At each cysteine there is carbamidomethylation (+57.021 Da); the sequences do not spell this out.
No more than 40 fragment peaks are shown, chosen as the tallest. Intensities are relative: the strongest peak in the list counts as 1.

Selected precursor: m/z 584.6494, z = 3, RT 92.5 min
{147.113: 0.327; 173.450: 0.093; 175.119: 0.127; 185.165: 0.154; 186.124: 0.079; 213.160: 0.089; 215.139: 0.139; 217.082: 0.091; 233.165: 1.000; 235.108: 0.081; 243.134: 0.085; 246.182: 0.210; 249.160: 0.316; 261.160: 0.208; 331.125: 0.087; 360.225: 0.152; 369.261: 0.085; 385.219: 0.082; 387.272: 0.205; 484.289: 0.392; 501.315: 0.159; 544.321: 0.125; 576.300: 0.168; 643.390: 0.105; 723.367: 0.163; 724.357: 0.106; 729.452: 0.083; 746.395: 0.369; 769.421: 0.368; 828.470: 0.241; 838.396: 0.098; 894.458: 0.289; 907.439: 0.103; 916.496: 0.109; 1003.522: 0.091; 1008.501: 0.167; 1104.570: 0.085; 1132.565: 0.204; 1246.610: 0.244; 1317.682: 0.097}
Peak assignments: y1 = 147.113 | a2 = 233.165 | y2 = 246.182 | b2 = 261.160 | SEN internal = 331.125 | b3 = 360.225 | VIR internal = 369.261 | IRN[+0.9840] internal = 385.219 | VIRN[+0.9840] internal = 484.289 | y5 = 576.300 | y6 = 723.367 | y13²⁺ = 746.395 | y7 = 838.396 | y9 = 1008.501
Match: FIVIRN[+0.9840]GIDFSENVK
Assignment confidence: probable
Molecular formula: C80H126N20O24
Calculated mass: 1750.9254 Da
Precursor mass error: +0.6 ppm
Cleavages seen: 8 of 14
Protein: Glycine--tRNA ligase beta subunit (glyS, Q8RH44)
Protein positions: 294-308
Taxon: Fusobacterium nucleatum
Order not fixed by the main ion series: F1-I2, I4-N6, G7-I8, S11-N13

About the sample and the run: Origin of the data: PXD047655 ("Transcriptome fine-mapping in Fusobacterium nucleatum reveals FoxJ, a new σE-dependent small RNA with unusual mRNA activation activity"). The sample originates from Fusobacterium nucleatum subsp. nucleatum ATCC 23726. Sample details: strain: ATCC 23726; material: cells; genome: NZ_CP028109.1. For digestion, trypsin was used. The mass spectrometer used was Orbitrap Fusion, with HCD as the fragmentation method.